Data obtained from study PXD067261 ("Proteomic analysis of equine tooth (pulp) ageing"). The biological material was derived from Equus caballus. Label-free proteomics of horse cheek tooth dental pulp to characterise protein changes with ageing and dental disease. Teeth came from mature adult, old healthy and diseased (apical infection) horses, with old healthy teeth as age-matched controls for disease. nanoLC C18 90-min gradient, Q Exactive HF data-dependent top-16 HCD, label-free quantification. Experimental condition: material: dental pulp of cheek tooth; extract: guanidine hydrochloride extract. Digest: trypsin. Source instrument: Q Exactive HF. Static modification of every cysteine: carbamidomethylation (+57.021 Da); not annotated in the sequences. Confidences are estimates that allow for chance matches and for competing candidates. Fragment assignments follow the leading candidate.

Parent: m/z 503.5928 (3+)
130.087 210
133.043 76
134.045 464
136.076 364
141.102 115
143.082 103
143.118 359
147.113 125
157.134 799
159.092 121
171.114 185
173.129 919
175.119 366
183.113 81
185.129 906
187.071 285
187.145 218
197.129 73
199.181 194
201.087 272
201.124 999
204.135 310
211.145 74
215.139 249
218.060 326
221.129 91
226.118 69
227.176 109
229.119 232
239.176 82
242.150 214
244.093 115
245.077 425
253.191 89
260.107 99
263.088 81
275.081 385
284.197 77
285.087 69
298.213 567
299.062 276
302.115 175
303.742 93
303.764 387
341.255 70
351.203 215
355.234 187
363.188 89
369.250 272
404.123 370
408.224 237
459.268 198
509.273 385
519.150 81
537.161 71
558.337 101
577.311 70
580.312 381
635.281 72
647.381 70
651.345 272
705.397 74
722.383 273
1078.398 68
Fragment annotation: [(130.087, "y(1)-NH3"), (147.113, "y(1)"), (173.129, "a(2)"), (183.113, "b(2)-H2O"), (201.124, "b(2)"), (204.135, "y(2)"), (351.203, "y(3)"), (408.224, "y(4)"), (509.273, "y(5)"), (580.312, "y(6)"), (651.345, "y(7)"), (722.383, "y(8)")]
Best candidate: TVEGAESIAAATGFGK
P(correct): 99%
Alternatives: none close
Modified residues: none | Formula: C65H105N17O24 | Calculated monoisotopic mass: 1507.7518 Da | Intensity explained: 29% | Backbone bonds with an ion: 9 of 15 | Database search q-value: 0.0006 | Species: Equus caballus | Precursor neutral mass: 1507.757 Da | Order taken from the database: T1-V2, E3-I8